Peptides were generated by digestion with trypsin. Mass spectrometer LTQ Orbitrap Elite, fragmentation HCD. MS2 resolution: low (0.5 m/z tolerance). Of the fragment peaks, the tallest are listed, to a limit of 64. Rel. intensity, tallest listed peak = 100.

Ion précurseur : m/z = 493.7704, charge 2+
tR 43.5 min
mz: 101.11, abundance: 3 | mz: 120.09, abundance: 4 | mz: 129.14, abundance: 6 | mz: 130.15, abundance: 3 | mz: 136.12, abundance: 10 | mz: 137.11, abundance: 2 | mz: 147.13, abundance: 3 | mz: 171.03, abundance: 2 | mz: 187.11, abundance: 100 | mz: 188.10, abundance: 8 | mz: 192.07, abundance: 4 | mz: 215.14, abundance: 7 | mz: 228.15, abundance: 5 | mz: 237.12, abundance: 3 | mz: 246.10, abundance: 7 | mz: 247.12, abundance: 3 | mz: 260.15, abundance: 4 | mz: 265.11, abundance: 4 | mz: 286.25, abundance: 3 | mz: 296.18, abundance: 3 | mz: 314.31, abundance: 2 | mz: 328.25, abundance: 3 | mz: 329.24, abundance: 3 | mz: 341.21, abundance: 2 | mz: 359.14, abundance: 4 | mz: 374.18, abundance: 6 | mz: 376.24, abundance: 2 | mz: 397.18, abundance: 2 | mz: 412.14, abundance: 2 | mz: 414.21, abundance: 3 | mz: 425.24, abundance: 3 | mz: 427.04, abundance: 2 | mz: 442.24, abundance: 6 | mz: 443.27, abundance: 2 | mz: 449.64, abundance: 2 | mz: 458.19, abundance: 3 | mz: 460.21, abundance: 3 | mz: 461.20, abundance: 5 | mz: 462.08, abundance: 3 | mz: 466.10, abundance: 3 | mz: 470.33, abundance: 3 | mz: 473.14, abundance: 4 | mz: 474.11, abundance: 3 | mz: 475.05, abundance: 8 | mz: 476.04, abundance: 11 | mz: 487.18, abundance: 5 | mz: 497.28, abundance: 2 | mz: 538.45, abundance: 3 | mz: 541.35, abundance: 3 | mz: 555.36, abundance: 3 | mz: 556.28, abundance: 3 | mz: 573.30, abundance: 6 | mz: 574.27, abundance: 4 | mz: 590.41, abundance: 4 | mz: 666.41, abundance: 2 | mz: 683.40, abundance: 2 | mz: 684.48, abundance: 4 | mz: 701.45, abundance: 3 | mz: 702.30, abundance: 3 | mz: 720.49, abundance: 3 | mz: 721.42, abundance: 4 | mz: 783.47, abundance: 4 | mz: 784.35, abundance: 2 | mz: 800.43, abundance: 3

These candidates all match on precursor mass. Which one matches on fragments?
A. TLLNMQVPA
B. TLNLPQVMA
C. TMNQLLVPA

(A)
b and y ions matched in the spectrum: 9 for A, 3 for B and 5 for C.

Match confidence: 99%
Fragment ions: y2 or a2 = 187.11, b2 = 215.14, b4 = 442.24, b5 = 573.30, b7-NH3 = 783.47, b3 = 328.25, b4-NH3 = 425.24, y3 = 286.25, b5-H2O = 555.36, b6 = 701.45, b7 = 800.43, b4+i = 443.27, b7-NH3+i = 784.35, b6-H2O = 683.40